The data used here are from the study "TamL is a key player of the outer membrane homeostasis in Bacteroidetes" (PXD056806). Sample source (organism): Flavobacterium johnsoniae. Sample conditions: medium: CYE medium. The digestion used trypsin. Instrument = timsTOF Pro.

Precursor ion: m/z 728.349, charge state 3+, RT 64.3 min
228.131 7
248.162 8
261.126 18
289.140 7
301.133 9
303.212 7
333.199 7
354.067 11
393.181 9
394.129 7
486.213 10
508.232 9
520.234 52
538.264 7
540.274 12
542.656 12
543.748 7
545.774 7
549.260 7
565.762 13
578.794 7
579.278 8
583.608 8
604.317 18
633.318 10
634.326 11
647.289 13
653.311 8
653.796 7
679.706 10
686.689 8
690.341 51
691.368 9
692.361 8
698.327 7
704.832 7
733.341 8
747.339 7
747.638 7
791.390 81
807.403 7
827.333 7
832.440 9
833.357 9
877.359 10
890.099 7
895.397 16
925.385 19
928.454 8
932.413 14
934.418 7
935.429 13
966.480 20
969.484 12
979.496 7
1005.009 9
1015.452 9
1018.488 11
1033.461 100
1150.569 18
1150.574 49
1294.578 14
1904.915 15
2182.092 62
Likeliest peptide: DMDTVRDVTPYVTGISEER
Probability correct: 99%
Elemental formula: C91H147N25O35S; Bonds covered: 8 of 18; Neutral mass: 2182.025 Da
Peak annotations: [(1033.46, "b9"), (791.39, "y7"), (520.23, "y4"), (690.34, "y6"), (1150.57, "y10"), (261.13, "int. PY"), (932.41, "b8"), (565.76, "b10(2+)"), (647.29, "b11(2+)"), (633.32, "y5"), (508.23, "b9-H2O(2+)"), (1015.45, "b9-H2O")]